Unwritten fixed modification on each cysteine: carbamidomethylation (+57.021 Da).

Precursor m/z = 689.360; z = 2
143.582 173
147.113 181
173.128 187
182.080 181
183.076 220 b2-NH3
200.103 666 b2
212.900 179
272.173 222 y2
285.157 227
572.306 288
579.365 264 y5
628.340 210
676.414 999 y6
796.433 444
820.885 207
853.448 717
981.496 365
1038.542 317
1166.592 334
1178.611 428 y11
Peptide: AQASSEQPPPLPR (90%)
Mods: none; Share of listed intensity explained: 41%; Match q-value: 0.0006; Taxon: Homo sapiens; Measured neutral mass: 1376.705 Da; Residues the ladder does not order: A1-Q2, A3-Q7, P9-L11, P12-R13

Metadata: Species of origin: Homo sapiens. Sample conditions: strain: OSU-CLL; material: cells; treatment: alkyne-tagged analog 19; time: 2 h; extract: click-chemistry biotin azide streptavidin pull-down, tryptic digest. Digestion enzyme: trypsin. Spectra were recorded on Orbitrap Fusion Lumos using HCD fragmentation.